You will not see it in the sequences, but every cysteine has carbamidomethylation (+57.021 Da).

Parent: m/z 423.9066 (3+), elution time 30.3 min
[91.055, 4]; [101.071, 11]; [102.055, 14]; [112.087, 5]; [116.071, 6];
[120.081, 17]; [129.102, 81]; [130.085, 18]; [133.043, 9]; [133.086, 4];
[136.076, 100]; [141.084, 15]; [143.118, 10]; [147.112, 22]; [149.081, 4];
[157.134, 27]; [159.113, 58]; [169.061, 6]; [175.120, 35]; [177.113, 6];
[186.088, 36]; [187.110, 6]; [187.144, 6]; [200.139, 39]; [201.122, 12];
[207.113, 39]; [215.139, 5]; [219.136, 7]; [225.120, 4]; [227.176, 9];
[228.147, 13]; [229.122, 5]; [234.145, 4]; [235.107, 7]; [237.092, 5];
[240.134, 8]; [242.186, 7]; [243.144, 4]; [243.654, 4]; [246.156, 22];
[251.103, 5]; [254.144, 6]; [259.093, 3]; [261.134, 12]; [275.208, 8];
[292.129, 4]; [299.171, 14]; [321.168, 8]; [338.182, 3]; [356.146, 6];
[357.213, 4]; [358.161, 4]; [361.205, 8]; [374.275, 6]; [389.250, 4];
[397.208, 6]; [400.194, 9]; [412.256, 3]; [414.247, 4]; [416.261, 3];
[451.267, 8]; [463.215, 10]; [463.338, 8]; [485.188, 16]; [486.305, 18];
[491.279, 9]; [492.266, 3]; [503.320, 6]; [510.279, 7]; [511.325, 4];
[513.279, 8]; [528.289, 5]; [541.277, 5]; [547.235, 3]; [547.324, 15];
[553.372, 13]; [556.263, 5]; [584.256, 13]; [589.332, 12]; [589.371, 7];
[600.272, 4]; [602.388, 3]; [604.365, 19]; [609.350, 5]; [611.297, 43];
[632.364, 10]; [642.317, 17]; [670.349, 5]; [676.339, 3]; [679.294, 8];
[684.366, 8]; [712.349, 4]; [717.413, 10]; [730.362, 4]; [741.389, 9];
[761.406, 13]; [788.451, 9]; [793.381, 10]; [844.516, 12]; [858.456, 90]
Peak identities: 102.055 [imm. E] | 129.102 [y1-18] | 130.085 [y1-17] | 147.112 [y1] | 157.134 [a2] | 275.208 [y2] | 299.171 [b3] | 374.275 [y3] | 412.256 [b4] | 503.320 [y4] | 632.364 [y5] | 761.406 [y6] | 858.456 [y7]
Suggested sequence: LANLPEEEVKK - 0.99
Mods: none | Calculated mass: 1268.6976 Da | Precursor mass error: +0.3 ppm | Matched intensity: 25% | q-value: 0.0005 | Protein: tRNA (guanine(9)-N(1))-methyltransferase (LOC112288890, A0A7I4BU38) | Order not fixed by the main ion series: L1-N3

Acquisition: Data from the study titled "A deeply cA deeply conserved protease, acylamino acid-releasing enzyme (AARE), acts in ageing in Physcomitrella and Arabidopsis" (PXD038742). Sample details: organism: Physcomitrella patens. The proteins had been digested by trypsin. Note that the instrument was Q Exactive.